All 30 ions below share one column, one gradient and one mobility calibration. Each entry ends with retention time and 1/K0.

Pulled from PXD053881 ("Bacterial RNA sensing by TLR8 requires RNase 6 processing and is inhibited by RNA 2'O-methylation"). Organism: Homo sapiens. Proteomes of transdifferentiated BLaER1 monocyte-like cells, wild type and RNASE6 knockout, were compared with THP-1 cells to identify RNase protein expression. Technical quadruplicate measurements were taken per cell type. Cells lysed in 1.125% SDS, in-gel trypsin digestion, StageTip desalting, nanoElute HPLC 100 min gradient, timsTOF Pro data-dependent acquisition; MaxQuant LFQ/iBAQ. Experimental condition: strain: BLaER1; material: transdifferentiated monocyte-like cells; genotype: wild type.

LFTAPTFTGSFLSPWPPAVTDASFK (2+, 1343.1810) RT 92.1 min; 1/K0 = 1.346
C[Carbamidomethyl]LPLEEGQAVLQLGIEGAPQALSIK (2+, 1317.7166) RT 90.0 min; 1/K0 = 1.380
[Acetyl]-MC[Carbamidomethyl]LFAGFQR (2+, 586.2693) RT 83.1 min; 1/K0 = 0.877
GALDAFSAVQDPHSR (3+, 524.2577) RT 46.7 min; 1/K0 = 0.838
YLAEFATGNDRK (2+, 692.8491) RT 25.8 min; 1/K0 = 0.970
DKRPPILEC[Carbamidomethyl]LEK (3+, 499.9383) RT 40.1 min; 1/K0 = 0.755
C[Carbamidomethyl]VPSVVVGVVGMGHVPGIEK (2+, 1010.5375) RT 73.7 min; 1/K0 = 1.278
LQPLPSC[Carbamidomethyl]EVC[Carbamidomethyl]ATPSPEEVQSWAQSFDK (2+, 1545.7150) RT 85.4 min; 1/K0 = 1.458
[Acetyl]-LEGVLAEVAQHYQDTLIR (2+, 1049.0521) RT 88.4 min; 1/K0 = 1.285
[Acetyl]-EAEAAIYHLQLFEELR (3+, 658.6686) RT 86.5 min; 1/K0 = 0.904
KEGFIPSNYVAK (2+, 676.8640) RT 33.3 min; 1/K0 = 0.944
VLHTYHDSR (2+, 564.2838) RT 2.7 min; 1/K0 = 0.894
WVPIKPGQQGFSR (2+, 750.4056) RT 38.5 min; 1/K0 = 1.019
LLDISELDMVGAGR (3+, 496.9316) RT 52.2 min; 1/K0 = 0.789
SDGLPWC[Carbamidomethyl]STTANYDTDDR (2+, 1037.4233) RT 58.6 min; 1/K0 = 1.142
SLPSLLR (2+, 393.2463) RT 45.6 min; 1/K0 = 0.755
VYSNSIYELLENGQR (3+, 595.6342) RT 74.7 min; 1/K0 = 0.866
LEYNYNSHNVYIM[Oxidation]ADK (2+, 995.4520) RT 40.0 min; 1/K0 = 1.157
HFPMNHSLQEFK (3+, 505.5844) RT 31.0 min; 1/K0 = 0.823
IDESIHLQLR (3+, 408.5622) RT 43.9 min; 1/K0 = 0.785
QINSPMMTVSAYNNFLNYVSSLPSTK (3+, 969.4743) RT 91.5 min; 1/K0 = 1.027
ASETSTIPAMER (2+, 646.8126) RT 26.4 min; 1/K0 = 0.916
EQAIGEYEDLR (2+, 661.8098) RT 38.4 min; 1/K0 = 0.950
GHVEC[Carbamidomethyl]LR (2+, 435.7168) RT 6.1 min; 1/K0 = 0.792
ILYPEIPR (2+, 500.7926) RT 52.7 min; 1/K0 = 0.838
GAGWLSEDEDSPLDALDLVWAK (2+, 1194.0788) RT 94.2 min; 1/K0 = 1.279
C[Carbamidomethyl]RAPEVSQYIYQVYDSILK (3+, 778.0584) RT 87.8 min; 1/K0 = 0.919
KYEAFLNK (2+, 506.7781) RT 16.5 min; 1/K0 = 0.859
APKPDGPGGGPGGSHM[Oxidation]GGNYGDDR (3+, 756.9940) RT 7.8 min; 1/K0 = 0.857
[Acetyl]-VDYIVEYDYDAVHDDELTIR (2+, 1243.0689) RT 89.6 min; 1/K0 = 1.398